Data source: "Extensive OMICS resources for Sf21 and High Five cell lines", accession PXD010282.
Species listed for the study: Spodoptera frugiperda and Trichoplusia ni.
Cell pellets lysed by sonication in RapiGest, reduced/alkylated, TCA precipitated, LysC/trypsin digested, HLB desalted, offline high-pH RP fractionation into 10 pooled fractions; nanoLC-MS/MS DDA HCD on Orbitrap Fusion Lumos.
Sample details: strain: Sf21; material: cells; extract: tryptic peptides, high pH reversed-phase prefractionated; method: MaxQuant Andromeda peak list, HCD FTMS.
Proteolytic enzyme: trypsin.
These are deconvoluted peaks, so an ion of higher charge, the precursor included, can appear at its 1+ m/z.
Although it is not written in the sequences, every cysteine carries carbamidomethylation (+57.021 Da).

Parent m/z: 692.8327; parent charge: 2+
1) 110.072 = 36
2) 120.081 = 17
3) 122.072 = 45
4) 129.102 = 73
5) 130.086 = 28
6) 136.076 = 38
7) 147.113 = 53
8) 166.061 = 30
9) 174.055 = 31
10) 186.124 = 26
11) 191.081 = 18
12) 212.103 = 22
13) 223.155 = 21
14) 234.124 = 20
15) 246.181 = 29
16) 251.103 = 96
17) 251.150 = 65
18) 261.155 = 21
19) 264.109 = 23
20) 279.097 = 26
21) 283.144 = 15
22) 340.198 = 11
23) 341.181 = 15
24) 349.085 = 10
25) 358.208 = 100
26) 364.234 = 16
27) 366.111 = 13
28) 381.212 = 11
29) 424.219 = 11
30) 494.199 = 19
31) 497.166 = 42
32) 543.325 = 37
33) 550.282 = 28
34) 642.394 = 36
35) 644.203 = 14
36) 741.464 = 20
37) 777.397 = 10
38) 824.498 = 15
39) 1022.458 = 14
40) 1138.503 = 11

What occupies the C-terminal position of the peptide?
Lysine [K].

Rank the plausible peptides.
DYW(diox)M(ox)VVGKPNK
Estimated confidence: probable, 90%
Not ruled out: n/a

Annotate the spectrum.
y3 (358.21), a2 (251.10), y1-H2O (129.10), y1 (147.11), b3 (497.17), Y immonium (136.08), y5 (543.33), y6 (642.39), y1-NH3 (130.09), int. GK (186.12), b2 (279.10), int. PN (212.10), y2 (261.16), y7 (741.46), y3-NH3 (341.18), y8-CH4SO (824.50), b4 (644.20), int. W(diox)M(ox) (366.11), y3-H2O (340.20)